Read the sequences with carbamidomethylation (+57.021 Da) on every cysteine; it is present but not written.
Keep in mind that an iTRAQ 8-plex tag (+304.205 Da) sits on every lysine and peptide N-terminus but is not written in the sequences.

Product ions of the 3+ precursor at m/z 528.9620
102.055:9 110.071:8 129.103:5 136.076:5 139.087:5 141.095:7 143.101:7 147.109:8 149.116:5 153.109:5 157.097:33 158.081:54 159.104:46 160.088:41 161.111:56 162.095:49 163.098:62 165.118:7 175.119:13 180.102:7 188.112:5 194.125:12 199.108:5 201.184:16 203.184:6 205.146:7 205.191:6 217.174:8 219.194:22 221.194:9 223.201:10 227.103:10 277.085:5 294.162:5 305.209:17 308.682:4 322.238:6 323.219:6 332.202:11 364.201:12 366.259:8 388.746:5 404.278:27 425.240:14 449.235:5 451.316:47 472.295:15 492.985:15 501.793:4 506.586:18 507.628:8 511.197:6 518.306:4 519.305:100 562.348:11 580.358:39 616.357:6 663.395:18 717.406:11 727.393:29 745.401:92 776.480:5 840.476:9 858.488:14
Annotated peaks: E immonium 102.055 | whole tag 305.209 | y3-CH4SO++ 332.202 | y3++ 364.201 | b1 404.278 | y1 451.316 | p-CH4SO+++ 507.628 | b2 519.305 | y2-H2O 562.348 | y2 580.358 | b3 616.357 | y3-CH4SO 663.395 | a4 717.406 | y3 727.393 | b4 745.401 | y4-CH4SO 776.480 | y4 840.476 | b5 858.488
Peptide: VN[+0.9840]PEIM[+15.9949]EK (prob. 99%)
PTMs: deamidation on N2 and oxidation on M6 | Monoisotopic mass: 1583.8690 Da | Bond coverage: 7 of 7 | Taxon: Phaeodactylum tricornutum | Order not shown by the fragments: none

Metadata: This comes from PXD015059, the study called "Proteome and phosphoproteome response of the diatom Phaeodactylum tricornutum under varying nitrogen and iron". Sample organism: Phaeodactylum tricornutum. Sample details: material: cells. Peptides were generated by digestion with trypsin. Acquisition instrument: LTQ Orbitrap Velos.